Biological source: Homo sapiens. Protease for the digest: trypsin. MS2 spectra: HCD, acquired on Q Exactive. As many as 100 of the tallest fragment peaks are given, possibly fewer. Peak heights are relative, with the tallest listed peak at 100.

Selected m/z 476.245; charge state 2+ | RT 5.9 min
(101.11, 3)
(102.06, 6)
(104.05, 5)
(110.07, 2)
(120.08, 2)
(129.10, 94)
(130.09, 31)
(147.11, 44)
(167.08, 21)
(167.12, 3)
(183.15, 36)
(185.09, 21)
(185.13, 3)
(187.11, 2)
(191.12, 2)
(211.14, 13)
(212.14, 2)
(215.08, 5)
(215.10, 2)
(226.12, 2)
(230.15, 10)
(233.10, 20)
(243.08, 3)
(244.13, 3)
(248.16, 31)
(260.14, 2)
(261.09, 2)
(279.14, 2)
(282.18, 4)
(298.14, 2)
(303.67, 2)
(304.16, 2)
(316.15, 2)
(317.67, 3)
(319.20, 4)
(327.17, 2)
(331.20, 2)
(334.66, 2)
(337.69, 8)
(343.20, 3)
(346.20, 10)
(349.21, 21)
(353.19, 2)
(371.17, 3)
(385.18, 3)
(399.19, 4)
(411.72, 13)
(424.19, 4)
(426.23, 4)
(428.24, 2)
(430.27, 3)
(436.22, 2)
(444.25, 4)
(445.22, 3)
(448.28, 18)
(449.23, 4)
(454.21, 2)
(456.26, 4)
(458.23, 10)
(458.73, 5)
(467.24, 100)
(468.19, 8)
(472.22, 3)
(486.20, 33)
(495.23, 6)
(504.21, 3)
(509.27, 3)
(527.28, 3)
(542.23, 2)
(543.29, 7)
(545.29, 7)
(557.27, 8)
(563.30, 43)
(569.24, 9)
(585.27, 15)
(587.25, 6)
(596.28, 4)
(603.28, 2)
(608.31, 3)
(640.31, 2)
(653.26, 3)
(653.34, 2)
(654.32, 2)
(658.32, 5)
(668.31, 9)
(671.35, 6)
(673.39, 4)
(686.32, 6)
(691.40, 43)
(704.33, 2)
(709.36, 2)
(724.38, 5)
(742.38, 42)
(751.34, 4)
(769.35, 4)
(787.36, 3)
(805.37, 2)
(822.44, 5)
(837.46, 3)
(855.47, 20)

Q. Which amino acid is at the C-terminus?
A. Lysine, written K.

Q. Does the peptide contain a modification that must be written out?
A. Nope.

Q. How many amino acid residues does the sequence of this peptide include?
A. The peptide is 8 residues long.

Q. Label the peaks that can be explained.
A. y1 147.11, y2 248.16, y3 349.21, y4 448.28, y5 563.30, y6 691.40, y6 2+ 346.20, y7 822.44, y7 2+ 411.72, b2 261.09, b4 504.21, b5 603.28, b6 704.33, b7 805.37, y1-H2O 129.10, y1-NH3 130.09, y2-H2O 230.15, y3-H2O 331.20, y4-H2O 430.27, y5-H2O 545.29, y6-H2O 673.39, y6-NH3 2+ 337.69, b2-H2O 243.08, b3-H2O 371.17, b4-H2O 486.20, b5-H2O 585.27, b6-H2O 686.32, b7-H2O 787.36, a1 102.06, a2 233.10, p-H2O 2+ 467.24, internal DV-CO 187.11, internal DV 215.10, internal KD 244.13, internal MK 260.14, internal DVT-H2O 298.14, internal DVT 316.15, internal KDV 343.20, internal KDVT 444.25, immonium K 101.11, immonium M 104.05

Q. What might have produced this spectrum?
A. EMKDVTTK (0.99)